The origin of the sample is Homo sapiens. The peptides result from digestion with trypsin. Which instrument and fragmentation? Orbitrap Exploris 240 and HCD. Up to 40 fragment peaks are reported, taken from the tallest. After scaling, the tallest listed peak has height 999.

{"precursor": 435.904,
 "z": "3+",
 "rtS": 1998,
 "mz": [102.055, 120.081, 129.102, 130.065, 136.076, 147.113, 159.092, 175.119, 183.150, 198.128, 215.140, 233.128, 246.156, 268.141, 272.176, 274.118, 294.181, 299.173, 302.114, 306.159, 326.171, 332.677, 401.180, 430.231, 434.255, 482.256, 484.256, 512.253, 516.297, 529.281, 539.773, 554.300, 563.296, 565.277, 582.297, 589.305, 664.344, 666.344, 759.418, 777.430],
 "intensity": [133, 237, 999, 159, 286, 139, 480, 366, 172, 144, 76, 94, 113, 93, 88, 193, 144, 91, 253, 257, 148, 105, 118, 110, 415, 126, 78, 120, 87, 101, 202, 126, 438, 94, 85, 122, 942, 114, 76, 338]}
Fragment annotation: y1 +R at 175.119 | y2 +M at 306.159 | y3 +K at 434.255 | y4 +E at 563.296 | y5 +T at 664.344 | y5 2+ at 332.677 | y6 +L at 777.430 | y7 2+ +W at 482.256 | y8 2+ +D at 539.773 | y9 2+ +V at 589.305 | b4 at 529.281 | y6-H2O at 759.418 | b3-NH3 at 326.171 | b4-NH3 at 512.253 | parent-NH3 3+ at 430.231 | internal LT at 215.140 | internal DW-CO at 274.118 | internal DW at 302.114 | internal VDW at 401.180 | imm(E) at 102.055 | imm(W) at 159.092
Potential peptides:
1. KVDWLTEKMR, probability 99%
Backbone bonds with an ion: 9 of 9 | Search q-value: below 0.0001 | Organism: Homo sapiens | Precursor neutral mass: 1304.690 Da